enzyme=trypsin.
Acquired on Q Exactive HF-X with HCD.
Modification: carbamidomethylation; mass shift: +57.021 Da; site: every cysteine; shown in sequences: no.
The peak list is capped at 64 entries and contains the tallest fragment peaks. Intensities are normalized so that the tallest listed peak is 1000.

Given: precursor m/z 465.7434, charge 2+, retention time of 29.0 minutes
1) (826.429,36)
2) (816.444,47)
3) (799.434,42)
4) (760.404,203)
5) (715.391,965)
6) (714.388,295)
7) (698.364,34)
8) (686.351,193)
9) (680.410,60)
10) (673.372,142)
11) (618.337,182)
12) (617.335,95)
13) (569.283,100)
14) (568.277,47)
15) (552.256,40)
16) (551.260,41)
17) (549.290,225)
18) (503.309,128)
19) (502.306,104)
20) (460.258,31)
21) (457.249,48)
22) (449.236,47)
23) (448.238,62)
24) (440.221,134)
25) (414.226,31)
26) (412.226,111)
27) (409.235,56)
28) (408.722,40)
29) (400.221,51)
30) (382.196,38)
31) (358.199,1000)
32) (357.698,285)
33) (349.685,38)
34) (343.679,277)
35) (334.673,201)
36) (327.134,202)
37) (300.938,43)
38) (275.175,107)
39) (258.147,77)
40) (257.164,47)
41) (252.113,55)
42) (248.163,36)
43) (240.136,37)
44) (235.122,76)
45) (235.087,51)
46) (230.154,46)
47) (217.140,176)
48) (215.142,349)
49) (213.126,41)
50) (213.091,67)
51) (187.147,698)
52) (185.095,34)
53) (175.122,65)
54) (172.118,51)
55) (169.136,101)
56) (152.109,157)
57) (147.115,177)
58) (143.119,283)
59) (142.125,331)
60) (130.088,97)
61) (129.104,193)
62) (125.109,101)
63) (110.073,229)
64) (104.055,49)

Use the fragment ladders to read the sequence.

A precursor at m/z 465.7434 with charge 2+ means a neutral mass of 929.472 Da.

y ions: C-terminus first, starting mass water plus a proton (19.018):
y1 175.122: +156.104 = R
y3 448.238: +273.116 = a gap consistent with C(+57.02) + L/I, or S + W
y4 549.290: +101.052 = T
y5 686.351: +137.061 = H
y6 799.434: +113.083 = L/I
Mass difference, last y ion to MH+: 131.05 = M

So far the sequence reads MLHT[273.116]R, with masses in place of the unread parts. L is written for L/I.

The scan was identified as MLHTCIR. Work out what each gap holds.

C(+57.02)I accounts for the 273.116 gap (calc. 273.115).
Calculated mass 929.458 Da; observed 929.472 Da.

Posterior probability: 0.98
Marked peaks:
- imm(M), 104.055
- imm(H), 110.073
- y1, 175.122
- a2, 217.140
- y5-H2O^2, 334.673
- y5^2, 343.679
- b3, 382.196
- y6^2, 400.221
- y3, 448.238
- y4, 549.290
- y5, 686.351
- y6, 799.434